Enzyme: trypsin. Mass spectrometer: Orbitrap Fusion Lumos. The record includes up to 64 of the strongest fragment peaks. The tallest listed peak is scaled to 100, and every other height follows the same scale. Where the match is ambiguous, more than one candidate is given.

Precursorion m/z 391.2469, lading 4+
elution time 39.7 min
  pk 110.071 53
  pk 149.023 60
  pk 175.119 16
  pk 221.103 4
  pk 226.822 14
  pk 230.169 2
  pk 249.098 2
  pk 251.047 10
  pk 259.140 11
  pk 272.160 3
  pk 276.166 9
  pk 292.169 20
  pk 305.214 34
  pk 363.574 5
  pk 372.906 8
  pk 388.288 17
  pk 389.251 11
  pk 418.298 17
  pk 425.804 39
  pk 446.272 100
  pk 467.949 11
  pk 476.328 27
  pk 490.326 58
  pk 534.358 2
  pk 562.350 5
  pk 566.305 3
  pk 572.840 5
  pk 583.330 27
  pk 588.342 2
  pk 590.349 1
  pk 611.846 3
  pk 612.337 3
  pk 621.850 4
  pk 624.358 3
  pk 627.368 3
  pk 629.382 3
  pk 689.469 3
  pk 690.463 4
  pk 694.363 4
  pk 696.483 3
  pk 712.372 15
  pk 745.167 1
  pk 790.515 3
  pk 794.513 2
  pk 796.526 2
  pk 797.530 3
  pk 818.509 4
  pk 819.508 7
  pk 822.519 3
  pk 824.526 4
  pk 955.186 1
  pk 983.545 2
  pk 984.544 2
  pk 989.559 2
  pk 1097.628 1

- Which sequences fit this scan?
  [+304.2071]-LK[+304.2071]EHGLTR
Estimated probability: 0.99
Alternatives: none close

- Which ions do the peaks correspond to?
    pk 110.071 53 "imm. H"
  pk 149.023 60 "?"
  pk 175.119 16 "y1"
  pk 221.103 4 "?"
  pk 226.822 14 "?"
  pk 230.169 2 "?"
  pk 249.098 2 "?"
  pk 251.047 10 "?"
  pk 259.140 11 "y2-NH3"
  pk 272.160 3 "GLT internal"
  pk 276.166 9 "y2"
  pk 292.169 20 "y5 2+"
  pk 305.214 34 "cleaved tag"
  pk 363.574 5 "?"
  pk 372.906 8 "b4 3+"
  pk 388.288 17 "?"
  pk 389.251 11 "y3"
  pk 418.298 17 "b1"
  pk 425.804 39 "b2 2+"
  pk 446.272 100 "y4"
  pk 467.949 11 "?"
  pk 476.328 27 "?"
  pk 490.326 58 "b3 2+"
  pk 534.358 2 "K[+304.2071]E-CO internal"
  pk 562.350 5 "K[+304.2071]E internal"
  pk 566.305 3 "y5-NH3"
  pk 572.840 5 "y7 2+"
  pk 583.330 27 "y5"
  pk 588.342 2 "?"
  pk 590.349 1 "?"
  pk 611.846 3 "?"
  pk 612.337 3 "?"
  pk 621.850 4 "?"
  pk 624.358 3 "?"
  pk 627.368 3 "?"
  pk 629.382 3 "?"
  pk 689.469 3 "?"
  pk 690.463 4 "?"
  pk 694.363 4 "y6-H2O"
  pk 696.483 3 "?"
  pk 712.372 15 "y6"
  pk 745.167 1 "?"
  pk 790.515 3 "?"
  pk 794.513 2 "?"
  pk 796.526 2 "?"
  pk 797.530 3 "?"
  pk 818.509 4 "?"
  pk 819.508 7 "?"
  pk 822.519 3 "?"
  pk 824.526 4 "?"
  pk 955.186 1 "?"
  pk 983.545 2 "?"
  pk 984.544 2 "?"
  pk 989.559 2 "?"
  pk 1097.628 1 "?"

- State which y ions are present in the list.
  y1, y2, y3, y4, y5, y6 and y7.

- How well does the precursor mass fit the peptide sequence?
  The mass error is -0.8 ppm, as the calculated m/z is 391.2472.